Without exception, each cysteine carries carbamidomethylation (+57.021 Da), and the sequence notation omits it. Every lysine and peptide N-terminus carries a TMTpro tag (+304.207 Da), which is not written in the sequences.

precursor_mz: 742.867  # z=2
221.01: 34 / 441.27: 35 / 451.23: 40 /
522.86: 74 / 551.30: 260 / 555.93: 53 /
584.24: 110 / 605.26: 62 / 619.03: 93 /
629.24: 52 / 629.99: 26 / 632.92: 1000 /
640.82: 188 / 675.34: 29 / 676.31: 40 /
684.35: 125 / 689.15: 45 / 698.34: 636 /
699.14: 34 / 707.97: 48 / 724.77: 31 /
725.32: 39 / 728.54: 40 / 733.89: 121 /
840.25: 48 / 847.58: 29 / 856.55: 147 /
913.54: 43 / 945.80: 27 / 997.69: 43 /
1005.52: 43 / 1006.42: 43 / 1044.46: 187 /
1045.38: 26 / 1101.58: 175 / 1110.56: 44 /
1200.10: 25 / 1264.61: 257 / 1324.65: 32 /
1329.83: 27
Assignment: YFLQGMGYMA
Probability correct: 99%
Other possibilities: none
Monoisotopic mass: 1483.7164 Da
Taxon: Mus musculus
Stretches of unproven order: Y1-L3, M9-A10
Ions assigned:
221.01: 34 = y2 / 441.27: 35 = y4 / 451.23: 40 = none /
522.86: 74 = none / 551.30: 260 = none / 555.93: 53 = none /
584.24: 110 = none / 605.26: 62 = none / 619.03: 93 = none /
629.24: 52 = y6 / 629.99: 26 = none / 632.92: 1000 = none /
640.82: 188 = none / 675.34: 29 = none / 676.31: 40 = none /
684.35: 125 = none / 689.15: 45 = none / 698.34: 636 = none /
699.14: 34 = none / 707.97: 48 = none / 724.77: 31 = none /
725.32: 39 = none / 728.54: 40 = b3 / 733.89: 121 = p-H2O++ /
840.25: 48 = none / 847.58: 29 = none / 856.55: 147 = b4 /
913.54: 43 = b5 / 945.80: 27 = none / 997.69: 43 = none /
1005.52: 43 = none / 1006.42: 43 = none / 1044.46: 187 = b6 /
1045.38: 26 = b6 M+1 / 1101.58: 175 = b7 / 1110.56: 44 = none /
1200.10: 25 = none / 1264.61: 257 = b8 / 1324.65: 32 = none /
1329.83: 27 = none

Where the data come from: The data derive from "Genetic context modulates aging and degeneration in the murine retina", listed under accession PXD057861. Organism(s): Mus musculus. Sample conditions: material: retina; mixed conditions: nine mouse strains at 4, 12 and 18 months, both sexes, plus pooled carrier channel. Proteolysis: trypsin. Fragmentation was carried out by CID, with Orbitrap Eclipse as the instrument. Fragment tolerance: 0.5 m/z.